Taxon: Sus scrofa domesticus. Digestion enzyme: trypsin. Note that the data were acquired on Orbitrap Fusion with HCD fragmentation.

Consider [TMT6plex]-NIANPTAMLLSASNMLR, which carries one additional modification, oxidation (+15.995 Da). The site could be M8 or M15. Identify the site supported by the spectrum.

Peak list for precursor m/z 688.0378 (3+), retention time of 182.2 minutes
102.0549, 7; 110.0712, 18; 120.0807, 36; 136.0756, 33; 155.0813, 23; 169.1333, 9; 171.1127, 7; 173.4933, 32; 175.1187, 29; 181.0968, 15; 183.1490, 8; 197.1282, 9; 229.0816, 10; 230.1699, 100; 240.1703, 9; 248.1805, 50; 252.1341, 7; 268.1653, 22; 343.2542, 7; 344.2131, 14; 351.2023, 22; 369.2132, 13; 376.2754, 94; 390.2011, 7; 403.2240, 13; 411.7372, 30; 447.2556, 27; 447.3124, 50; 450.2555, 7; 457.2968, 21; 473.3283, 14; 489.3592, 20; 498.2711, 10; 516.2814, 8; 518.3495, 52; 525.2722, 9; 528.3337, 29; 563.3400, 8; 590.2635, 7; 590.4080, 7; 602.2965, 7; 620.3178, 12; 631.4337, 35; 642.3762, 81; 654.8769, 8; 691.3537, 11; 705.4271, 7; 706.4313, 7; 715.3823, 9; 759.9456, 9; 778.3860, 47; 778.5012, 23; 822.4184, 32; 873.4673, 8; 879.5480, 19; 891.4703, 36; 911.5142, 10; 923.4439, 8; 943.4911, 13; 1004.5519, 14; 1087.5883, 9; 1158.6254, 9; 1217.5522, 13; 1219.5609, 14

Modified at M8: [TMT6plex]-NIANPTAM[Oxidation]LLSASNMLR. M8, not M15, is consistent with y7 at 778.3860, y8 at 891.4703 and y9 at 1004.5519.

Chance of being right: 99%
Peak labels: {"175.12": "y1", "230.17": "whole tag", "344.21": "b1", "457.30": "b2", "528.33": "b3", "620.32": "y5", "642.38": "b4", "691.35": "y6", "778.39": "y7", "873.47": "y8-H2O", "891.47": "y8", "911.51": "b7", "1004.55": "y9", "1087.59": "y10-CH4SO", "1158.63": "y11-CH4SO"}